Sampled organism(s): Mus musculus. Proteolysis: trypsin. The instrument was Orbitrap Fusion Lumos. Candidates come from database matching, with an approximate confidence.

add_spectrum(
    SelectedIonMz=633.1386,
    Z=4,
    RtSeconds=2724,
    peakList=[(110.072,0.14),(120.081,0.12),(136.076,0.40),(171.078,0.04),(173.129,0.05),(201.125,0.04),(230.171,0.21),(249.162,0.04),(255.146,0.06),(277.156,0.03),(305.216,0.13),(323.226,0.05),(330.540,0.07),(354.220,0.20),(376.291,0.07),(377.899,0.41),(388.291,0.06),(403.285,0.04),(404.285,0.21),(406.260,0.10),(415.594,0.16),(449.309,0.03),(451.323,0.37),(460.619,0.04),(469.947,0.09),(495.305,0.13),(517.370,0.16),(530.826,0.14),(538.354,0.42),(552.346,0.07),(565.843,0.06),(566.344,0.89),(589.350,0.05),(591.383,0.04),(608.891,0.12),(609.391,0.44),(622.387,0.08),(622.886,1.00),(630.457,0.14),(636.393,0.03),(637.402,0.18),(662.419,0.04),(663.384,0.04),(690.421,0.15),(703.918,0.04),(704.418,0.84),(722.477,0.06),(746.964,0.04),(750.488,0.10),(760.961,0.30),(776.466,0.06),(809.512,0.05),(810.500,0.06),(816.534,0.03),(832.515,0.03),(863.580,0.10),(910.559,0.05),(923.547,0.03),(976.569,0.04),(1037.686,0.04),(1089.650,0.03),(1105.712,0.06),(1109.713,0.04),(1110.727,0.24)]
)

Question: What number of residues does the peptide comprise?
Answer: 15 residues.

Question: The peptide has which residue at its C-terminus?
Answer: Lysine (K).

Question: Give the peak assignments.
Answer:
451.323 → y1 +K[TMTpro]
538.354 → y2 +S
609.391 → y3 +A
722.477 → y4 +L
809.512 → y5 +S
910.559 → y6 +T
495.305 → b3 2+ +[TMTpro]-HK[TMTpro]D
330.540 → b3 3+
530.826 → b4 2+ +A
354.220 → b4 3+
566.344 → b5 2+ +A
377.899 → b5 3+
622.886 → b6 2+ +I
415.594 → b6 3+
704.418 → b7 2+ +Y
469.947 → b7 3+
760.961 → b8 2+ +L
810.500 → b9 2+ +V
591.383 → y3-H2O
173.129 → int(VT-CO)
201.125 → int(VT)
249.162 → int(IY-CO)
277.156 → int(IY)
110.072 → H immonium
136.076 → Y immonium
305.216 → whole tag

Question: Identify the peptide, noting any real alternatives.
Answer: [TMTpro]-HK[TMTpro]DAAIYLVTSLASK[TMTpro] 0.99

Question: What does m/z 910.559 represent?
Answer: m/z 910.559 corresponds to y6, i.e. the last 6 residues (TSLASK), charge 1+.